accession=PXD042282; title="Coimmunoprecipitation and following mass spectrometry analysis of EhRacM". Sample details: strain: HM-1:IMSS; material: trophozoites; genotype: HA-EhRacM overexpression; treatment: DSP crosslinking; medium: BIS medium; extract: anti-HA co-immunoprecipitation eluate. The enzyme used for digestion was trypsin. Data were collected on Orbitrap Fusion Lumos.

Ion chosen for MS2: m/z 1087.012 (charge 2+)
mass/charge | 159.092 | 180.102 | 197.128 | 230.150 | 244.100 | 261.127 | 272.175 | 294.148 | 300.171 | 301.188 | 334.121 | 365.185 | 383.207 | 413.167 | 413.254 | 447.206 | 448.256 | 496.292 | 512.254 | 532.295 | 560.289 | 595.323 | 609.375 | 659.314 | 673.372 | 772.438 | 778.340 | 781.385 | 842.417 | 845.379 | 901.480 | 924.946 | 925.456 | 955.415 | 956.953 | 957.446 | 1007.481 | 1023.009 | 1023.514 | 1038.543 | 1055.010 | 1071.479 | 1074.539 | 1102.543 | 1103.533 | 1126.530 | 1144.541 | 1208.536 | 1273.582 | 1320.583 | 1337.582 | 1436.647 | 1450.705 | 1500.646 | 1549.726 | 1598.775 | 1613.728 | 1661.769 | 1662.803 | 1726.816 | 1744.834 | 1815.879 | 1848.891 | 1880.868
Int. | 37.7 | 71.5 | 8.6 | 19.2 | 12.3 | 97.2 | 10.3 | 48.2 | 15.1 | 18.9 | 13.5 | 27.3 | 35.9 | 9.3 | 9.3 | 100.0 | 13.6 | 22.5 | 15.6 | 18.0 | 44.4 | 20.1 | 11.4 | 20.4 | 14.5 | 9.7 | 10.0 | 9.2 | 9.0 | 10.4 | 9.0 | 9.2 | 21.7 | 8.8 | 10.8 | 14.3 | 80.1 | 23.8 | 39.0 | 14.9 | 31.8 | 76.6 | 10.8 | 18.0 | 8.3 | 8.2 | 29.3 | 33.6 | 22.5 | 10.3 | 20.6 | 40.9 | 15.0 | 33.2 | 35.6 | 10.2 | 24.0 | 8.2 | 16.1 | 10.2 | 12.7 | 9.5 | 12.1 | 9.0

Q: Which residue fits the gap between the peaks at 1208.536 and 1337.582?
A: Observed 129.046, residue mass 129.043, matched to glutamate (E).

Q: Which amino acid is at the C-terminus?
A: Lysine, symbol K.

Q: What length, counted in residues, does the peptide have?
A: 17 residues.

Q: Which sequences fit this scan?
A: IM(ox)WLLYEHPEADFFAM(ox)K (99%)

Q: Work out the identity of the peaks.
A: 294.15 [y2], 365.19 [y3], 512.25 [y4], 845.38 [y7], 1071.48 [y9], 1208.54 [y10], 1337.58 [y11], 1500.65 [y12], 1613.73 [y13], 1726.82 [y14], 956.95 [y15^2+], 261.13 [b2], 447.21 [b3], 560.29 [b4], 673.37 [b5], 1102.54 [b8], 1661.77 [b13], 230.15 [y2-64], 301.19 [y3-64], 448.26 [y4-64], 595.32 [y5-64], 781.39 [y7-64], 1007.48 [y9-64], 1144.54 [y10-64], 1273.58 [y11-64], 1436.65 [y12-64], 1549.73 [y13-64], 1848.89 [y15-64], 924.95 [y15-64^2+], 197.13 [b2-64], 383.21 [b3-64], 496.29 [b4-64], 609.38 [b5-64], 772.44 [b6-64], 901.48 [b7-64], 1038.54 [b8-64], 1450.71 [b12-64], 1744.83 [b14-64], 1815.88 [b15-64], 532.30 [a4], 1074.54 [a8], 1055.01 [prec-64^2+], 272.18 [WL-28 internal], 300.17 [WL internal], 334.12 [M(ox)W internal], 413.17 [PEAD internal], 413.25 [WLL internal], 159.09 [imm(W)], 957.45 [y15^2+ isotope]

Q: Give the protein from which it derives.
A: Aldehyde-alcohol dehydrogenase 2 (ADH2, Q24803), residues 564 to 580 (shared; other genes: 2).